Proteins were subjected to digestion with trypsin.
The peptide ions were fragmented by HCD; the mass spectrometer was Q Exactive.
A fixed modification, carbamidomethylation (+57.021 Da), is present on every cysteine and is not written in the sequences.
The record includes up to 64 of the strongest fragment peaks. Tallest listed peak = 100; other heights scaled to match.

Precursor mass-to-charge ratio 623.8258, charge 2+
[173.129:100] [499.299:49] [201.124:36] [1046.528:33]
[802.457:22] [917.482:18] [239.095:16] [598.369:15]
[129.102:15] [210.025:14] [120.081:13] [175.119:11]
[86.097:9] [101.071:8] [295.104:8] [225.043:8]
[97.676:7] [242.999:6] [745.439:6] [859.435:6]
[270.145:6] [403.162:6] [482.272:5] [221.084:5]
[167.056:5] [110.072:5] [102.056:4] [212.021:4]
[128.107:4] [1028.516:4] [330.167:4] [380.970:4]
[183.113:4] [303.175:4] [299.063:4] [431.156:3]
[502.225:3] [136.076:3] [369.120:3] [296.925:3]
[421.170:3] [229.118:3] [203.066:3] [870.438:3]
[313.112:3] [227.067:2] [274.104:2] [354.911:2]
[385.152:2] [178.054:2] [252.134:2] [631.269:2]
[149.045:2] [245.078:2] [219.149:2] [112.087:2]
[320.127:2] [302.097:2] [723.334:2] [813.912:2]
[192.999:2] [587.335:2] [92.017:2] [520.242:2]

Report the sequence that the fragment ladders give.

The neutral mass calculated from the precursor m/z 623.8258 and charge 2+ is 1245.637 Da.

The y ions, taken from the C-terminus, build up from water plus a proton (19.018):
y1 175.119: +156.101 = R
y2 303.175: +128.056 = Q
y4 499.299: +196.124 = perhaps P + V (order unknown)
y5 598.369: +99.070 = V
y6 745.439: +147.070 = F
y7 802.457: +57.018 = G
y8 917.482: +115.025 = D
y9 1046.528: +129.046 = E
Intact peptide (MH+) less the final y ion: 200.12 = perhaps L/I + S, or T + V (order unknown)

b fragments, read from the N-terminus, starting with one proton (1.007):
b2 201.124: +200.117 = perhaps L/I + S, or T + V (order unknown)
b3 330.167: +129.043 = E

That gives <200.117>EDGFV<196.124>QR; these steps do not settle the rest.

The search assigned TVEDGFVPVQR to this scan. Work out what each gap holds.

The gap of 200.117 is TV, calculated 200.116.
The gap of 196.124 is PV, calculated 196.121.
Total: 1245.635 Da calculated, 1245.637 Da from the precursor.

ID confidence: almost certain
Marked peaks:
101.071 Imm-Q
102.056 Imm-E
112.087 Imm-R-NH3
120.081 Imm-F
173.129 a2
175.119 y1
183.113 b2-H2O
201.124 b2
227.067 int ED-H2O
229.118 int VE
245.078 int ED
302.097 int EDG
303.175 y2
320.127 int DGF
330.167 b3
482.272 y4-NH3
499.299 y4
598.369 y5
631.269 b6-H2O
745.439 y6
802.457 y7
917.482 y8
1028.516 y9-H2O
1046.528 y9